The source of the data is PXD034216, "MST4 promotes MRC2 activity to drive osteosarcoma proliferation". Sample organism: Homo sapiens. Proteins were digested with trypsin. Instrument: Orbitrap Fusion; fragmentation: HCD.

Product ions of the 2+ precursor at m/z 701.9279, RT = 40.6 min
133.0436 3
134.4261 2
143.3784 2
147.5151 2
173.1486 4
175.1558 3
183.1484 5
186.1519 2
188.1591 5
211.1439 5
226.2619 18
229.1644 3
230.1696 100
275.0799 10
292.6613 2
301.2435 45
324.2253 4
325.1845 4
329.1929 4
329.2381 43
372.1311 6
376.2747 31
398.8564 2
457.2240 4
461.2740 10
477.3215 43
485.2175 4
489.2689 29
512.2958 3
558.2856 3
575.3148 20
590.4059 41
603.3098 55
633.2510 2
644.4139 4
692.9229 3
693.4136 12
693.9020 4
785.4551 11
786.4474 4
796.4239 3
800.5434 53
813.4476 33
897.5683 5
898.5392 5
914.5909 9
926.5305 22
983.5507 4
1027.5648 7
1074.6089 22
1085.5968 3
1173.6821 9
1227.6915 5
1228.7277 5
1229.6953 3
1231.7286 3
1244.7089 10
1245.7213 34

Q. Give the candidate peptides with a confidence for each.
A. (tmt)-VC(cam)NPIITK(tmt)
Estimated confidence: very high

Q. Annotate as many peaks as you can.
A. imm C(cam) 133.0436 | internal PI-CO 183.1484 | internal PI 211.1439 | whole tag 230.1696 | internal C(cam)N 275.0799 | a(1) 301.2435 | internal PII 324.2253 | internal NPI 325.1845 | b(1) 329.2381 | internal C(cam)NP 372.1311 | y(1) 376.2747 | a(2) 461.2740 | y(2) 477.3215 | internal C(cam)NPI 485.2175 | b(2) 489.2689 | a(3) 575.3148 | y(3) 590.4059 | b(3) 603.3098 | precursor-H2O^2+ 692.9229 | precursor-NH3^2+ 693.4136 | a(5) 785.4551 | b(5)-NH3 796.4239 | y(5) 800.5434 | b(5) 813.4476 | a(6) 898.5392 | y(6) 914.5909 | b(6) 926.5305 | y(7) 1074.6089

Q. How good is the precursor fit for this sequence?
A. Computed m/z 701.9283, giving -0.5 ppm error.

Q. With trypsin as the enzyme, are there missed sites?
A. None were missed.

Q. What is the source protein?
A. Heat shock cognate 71 kDa protein (HSPA8, P11142), residues 602 to 609.